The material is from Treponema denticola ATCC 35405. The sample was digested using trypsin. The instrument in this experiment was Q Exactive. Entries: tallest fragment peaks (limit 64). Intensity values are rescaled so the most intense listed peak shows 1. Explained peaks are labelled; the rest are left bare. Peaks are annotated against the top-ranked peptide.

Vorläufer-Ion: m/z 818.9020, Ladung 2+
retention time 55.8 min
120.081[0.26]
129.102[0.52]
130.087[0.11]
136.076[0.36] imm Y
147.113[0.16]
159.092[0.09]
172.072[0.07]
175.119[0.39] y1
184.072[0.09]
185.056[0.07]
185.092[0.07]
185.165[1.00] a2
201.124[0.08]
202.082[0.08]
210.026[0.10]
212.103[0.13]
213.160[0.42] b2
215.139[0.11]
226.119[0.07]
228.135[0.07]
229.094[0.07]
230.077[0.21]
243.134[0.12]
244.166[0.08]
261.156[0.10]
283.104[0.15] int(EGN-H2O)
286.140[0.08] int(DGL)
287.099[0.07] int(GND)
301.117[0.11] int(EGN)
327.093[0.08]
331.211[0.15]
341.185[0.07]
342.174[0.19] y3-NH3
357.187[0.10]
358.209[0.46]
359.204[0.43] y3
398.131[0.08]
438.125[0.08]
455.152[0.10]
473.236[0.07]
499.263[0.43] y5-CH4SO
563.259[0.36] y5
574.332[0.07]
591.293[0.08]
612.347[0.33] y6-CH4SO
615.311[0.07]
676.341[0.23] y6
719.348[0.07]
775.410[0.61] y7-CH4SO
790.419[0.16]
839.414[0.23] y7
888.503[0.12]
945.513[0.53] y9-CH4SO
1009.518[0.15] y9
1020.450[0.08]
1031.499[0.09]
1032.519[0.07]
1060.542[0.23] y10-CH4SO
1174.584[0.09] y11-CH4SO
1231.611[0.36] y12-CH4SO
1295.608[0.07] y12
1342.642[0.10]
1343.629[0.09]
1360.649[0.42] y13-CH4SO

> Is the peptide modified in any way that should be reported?
Yes, modified as follows: oxidation on M12.

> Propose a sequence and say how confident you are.
VIEGNDGLYIGM[Oxidation]PSR 99%

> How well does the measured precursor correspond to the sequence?
The m/z calculates to 818.9036, so the error is -2.0 ppm.

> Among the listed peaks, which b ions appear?
b2.